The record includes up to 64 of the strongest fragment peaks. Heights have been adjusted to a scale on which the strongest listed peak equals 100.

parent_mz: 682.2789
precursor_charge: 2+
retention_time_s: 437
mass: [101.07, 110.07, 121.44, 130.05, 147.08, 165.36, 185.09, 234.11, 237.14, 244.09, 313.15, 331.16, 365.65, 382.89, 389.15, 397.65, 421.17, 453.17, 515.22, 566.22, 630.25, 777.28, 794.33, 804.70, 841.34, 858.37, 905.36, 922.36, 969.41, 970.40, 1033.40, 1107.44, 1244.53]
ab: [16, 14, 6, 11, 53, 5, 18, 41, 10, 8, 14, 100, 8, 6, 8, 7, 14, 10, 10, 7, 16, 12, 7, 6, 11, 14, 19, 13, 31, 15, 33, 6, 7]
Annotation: immonium Q (101.07) | immonium H (110.07) | y1-NH3+ (130.05) | y1+ (147.08) | PS internal (185.09) | y2+ (234.11) | b2+ (237.14) | y3-H2O+ (313.15) | y3+ (331.16) | b6++ (389.15) | b7++ (453.17) | b4+ (515.22) | b5+ (630.25) | b6+ (777.28) | b7-CH4SO+ (841.34) | b8+ (1033.40)
First choice: HVM(ox)MDM(ox)QQPSQ
Certainty: tentative, 50%
Other possibilities: HVMM(ox)DM(ox)QQPSQ (tentative, 45%)
Too few site-determining ions to place the modification firmly.
Source protein: Small ribosomal subunit protein uS17m (MRPS17, Q03246); Taxon: Saccharomyces cerevisiae; Measured neutral mass: 1362.543 Da

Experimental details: The analysed material came from Saccharomyces cerevisiae. Peptides were generated by digestion with trypsin. Fragmentation | HCD.